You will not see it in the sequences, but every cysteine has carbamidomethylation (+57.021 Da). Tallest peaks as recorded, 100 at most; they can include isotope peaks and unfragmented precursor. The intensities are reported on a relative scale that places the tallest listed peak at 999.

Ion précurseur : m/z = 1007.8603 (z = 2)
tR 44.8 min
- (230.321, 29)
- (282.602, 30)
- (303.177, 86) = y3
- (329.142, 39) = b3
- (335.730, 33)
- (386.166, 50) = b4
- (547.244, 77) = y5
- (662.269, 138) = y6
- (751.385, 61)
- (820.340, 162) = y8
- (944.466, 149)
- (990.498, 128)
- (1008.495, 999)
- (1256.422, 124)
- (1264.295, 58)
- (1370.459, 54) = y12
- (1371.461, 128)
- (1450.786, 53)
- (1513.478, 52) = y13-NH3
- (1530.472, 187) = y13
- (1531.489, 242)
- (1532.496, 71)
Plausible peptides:
1. VNDGVCDCCDGTDEDAGR	fairly high, 90%
Chemical formula: C73H115N25O36S3
Calculated monoisotopic mass: 2013.7099 Da
Mass error: -1.9 ppm
Source protein: PRKCSH (MEDL_39726, A0A8S3T7Z8)
Residues: 81-98
Precursor neutral mass: 2013.706 Da

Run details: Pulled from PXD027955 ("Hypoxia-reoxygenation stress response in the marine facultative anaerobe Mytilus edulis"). Organism: Mytilus edulis. Conditions of this sample: material: digestive gland mitochondria; extract: phosphoprotein enrichment; treatment: normoxic control. The proteins were cleaved with trypsin. Measured on Q Exactive.